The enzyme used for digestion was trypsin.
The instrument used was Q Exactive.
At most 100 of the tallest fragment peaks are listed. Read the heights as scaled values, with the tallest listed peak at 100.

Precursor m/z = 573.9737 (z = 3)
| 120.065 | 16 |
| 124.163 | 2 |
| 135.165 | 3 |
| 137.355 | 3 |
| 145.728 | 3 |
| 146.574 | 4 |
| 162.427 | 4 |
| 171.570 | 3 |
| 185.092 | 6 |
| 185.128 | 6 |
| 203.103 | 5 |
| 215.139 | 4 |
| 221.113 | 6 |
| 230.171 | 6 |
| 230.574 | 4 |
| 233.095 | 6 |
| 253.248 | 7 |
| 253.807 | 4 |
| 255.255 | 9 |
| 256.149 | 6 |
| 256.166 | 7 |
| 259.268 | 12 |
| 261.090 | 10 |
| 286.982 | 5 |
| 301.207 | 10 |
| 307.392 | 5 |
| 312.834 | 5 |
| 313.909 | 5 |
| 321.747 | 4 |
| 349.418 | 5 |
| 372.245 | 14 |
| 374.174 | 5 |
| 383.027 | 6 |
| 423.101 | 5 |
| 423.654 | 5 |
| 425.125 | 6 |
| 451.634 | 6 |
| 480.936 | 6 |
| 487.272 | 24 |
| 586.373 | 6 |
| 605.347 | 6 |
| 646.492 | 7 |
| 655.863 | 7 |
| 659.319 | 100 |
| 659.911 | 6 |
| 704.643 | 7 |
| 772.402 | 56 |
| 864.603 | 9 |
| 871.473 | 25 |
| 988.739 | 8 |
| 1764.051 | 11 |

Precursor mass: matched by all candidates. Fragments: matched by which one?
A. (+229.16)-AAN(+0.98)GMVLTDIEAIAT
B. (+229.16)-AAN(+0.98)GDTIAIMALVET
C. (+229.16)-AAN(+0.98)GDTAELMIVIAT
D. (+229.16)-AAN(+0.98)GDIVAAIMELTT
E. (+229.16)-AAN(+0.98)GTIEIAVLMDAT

D, (+229.16)-AAN(+0.98)GDIVAAIMELTT. b and y ions with a match: 4 for A, 5 for B, 5 for C, 8 for D and 4 for E.

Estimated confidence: very strong
Assignments: 120.065 is y1, 185.128 is internal-AI, 203.103 is y2-H2O, 215.139 is internal-LT, 221.113 is y2, 230.171 is tag ion, 233.095 is internal-ME-CO, 256.166 is internal-AAI, 261.090 is internal-ME, 301.207 is b1, 372.245 is b2, 374.174 is internal-IME, 487.272 is b3, 659.319 is b5, 772.402 is b6, 871.473 is b7